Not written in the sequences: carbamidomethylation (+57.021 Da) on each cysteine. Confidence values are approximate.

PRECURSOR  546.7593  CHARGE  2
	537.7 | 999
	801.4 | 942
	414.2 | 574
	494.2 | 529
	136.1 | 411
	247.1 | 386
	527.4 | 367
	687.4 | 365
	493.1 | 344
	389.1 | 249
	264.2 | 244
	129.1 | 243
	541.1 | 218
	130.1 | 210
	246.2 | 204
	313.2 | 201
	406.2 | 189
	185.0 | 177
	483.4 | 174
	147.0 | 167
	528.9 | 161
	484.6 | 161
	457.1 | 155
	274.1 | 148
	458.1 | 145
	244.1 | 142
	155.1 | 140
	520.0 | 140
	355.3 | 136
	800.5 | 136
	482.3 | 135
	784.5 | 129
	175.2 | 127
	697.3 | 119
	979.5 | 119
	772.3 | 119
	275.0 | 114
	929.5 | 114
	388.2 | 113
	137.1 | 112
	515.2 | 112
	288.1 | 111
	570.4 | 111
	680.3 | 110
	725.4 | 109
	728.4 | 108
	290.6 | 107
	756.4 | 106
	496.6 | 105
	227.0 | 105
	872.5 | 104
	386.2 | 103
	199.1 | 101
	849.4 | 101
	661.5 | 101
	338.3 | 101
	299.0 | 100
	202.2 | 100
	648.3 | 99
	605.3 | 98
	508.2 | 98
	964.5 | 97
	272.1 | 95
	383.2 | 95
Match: QYNCLTQR[Label:13C(6)15N(4)]
Match probability: 0.99
Theoretical neutral mass: 1091.5057 Da
Share of listed intensity explained: 41%
Cleavages seen: 7 of 7
Source protein: Probable U3 small nucleolar RNA-associated protein 11 (UTP11, Q9Y3A2)
Residues: 198-205
Measured neutral mass: 1091.504 Da
Order taken from the database: none
Explained peaks:
  136.1 Imm-Y
  185.0 y1
  264.2 a2
  274.1 b2-H2O
  313.2 y2
  388.2 b3-H2O
  389.1 b3-NH3
  406.2 b3
  414.2 y3
  527.4 y4
  537.7 parent-H2O++
  687.4 y5
  801.4 y6
  964.5 y7

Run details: The sample was sourced from Homo sapiens. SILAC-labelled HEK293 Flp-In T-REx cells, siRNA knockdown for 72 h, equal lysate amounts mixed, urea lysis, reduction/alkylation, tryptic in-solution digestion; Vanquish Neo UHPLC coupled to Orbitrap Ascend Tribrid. Conditions of this sample: strain: HEK293 Flp-In T-REx; material: whole cell lysate; medium: SILAC DMEM high glucose with 10% dialyzed FBS; time: 72 h after siRNA transfection; silac mix: TRABD siRNA versus non-targeting siRNA. The protease here was trypsin. The mass spectrometer used was Orbitrap Ascend, with HCD as the fragmentation method. Expect fragment mass errors of up to 0.5 m/z.